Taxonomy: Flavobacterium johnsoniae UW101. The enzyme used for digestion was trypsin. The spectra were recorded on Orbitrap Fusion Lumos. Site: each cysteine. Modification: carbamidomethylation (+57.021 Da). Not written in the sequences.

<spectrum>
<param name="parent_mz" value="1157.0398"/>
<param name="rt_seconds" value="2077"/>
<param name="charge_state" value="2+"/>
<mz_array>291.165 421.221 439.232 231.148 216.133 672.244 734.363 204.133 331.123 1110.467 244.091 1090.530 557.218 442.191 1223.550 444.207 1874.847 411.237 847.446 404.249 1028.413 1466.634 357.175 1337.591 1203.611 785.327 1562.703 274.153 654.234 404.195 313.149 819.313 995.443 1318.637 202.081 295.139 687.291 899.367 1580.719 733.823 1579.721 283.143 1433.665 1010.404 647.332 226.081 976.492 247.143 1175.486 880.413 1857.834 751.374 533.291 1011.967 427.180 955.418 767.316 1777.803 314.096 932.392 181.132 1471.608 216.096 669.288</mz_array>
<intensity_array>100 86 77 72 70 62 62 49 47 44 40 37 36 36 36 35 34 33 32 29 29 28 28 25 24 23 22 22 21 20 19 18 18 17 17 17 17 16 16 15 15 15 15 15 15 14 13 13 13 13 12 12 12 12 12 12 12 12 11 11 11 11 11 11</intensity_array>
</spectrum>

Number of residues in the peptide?
Number of residues: 20.

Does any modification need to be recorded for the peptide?
No modification to report.

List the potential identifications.
KYFPSQEDDINELSNEISKG
How sure: almost certain, 99%

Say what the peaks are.
internal SN = 202.081, y2 = 204.133, internal SQ = 216.096, internal SK = 216.133, internal NE-H2O = 226.081, internal NE = 244.091, b2-H2O = 274.153, y3 = 291.165, internal PSQ-H2O = 295.139, internal PSQ = 313.149, internal SNE = 331.123, internal INE = 357.175, y4 = 404.249, a3 = 411.237, b3-H2O = 421.221, b3 = 439.232, internal PSQE = 442.191, internal NELS = 444.207, y5 = 533.291, internal PSQED = 557.218, y6 = 647.332, internal PSQEDD = 672.244, b12 2+ = 733.823, y7 = 734.363, b6 = 751.374, y8 = 847.446, b7 = 880.413, b16 2+ = 955.418, y9 = 976.492, b8 = 995.443, b17 2+ = 1011.967, y10 = 1090.530, b9 = 1110.467, y11 = 1203.611, b10 = 1223.550, y12 = 1318.637, b11 = 1337.591, y13 = 1433.665, b12 = 1466.634, y14 = 1562.703, b13 = 1579.721, b13 iso1 = 1580.719, y16 = 1777.803, y17-NH3 = 1857.834, y17 = 1874.847

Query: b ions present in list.
b3, b6, b7, b8, b9, b10, b11, b12, b13, b16 and b17.